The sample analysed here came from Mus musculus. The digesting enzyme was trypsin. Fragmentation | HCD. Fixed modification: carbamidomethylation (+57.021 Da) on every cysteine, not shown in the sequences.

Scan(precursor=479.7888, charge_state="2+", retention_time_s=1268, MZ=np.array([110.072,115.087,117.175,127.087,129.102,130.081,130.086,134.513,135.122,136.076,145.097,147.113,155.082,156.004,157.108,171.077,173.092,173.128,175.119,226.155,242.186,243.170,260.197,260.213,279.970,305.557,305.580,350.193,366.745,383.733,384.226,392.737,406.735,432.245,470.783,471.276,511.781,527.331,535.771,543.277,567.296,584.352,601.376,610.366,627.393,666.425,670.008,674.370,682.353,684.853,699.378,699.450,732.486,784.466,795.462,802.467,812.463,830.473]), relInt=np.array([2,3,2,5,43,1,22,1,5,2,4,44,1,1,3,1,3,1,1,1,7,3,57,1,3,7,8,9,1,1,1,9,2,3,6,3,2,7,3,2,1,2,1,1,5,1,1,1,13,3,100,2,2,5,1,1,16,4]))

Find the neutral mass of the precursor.
957.563 Da, the result of (m/z minus 1.00728) times 2.

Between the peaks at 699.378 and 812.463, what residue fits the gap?
The peaks are 113.085 apart, matching leucine or isoleucine (L/I) with residue mass 113.084.

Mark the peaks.
y1 147.113, y2 260.197, y4 432.245, y6 674.370, y7 802.467, b4 527.331, b5 584.352, b6 699.378, b6²⁺ 350.193, b7 812.463, b7²⁺ 406.735, y1-H2O 129.102, y1-NH3 130.086, y2-H2O 242.186, y2-NH3 243.170, y5-H2O 543.277, b6-NH3 682.353, a7 784.466, precursor-H2O²⁺ 470.783, precursor-NH3²⁺ 471.276

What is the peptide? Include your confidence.
RKLEGDLK [very strong]

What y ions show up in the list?
y1, y2, y4, y6 and y7.

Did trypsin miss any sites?
The number of missed sites is 2: after R1 and K2.

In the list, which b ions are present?
b4, b5, b6 and b7.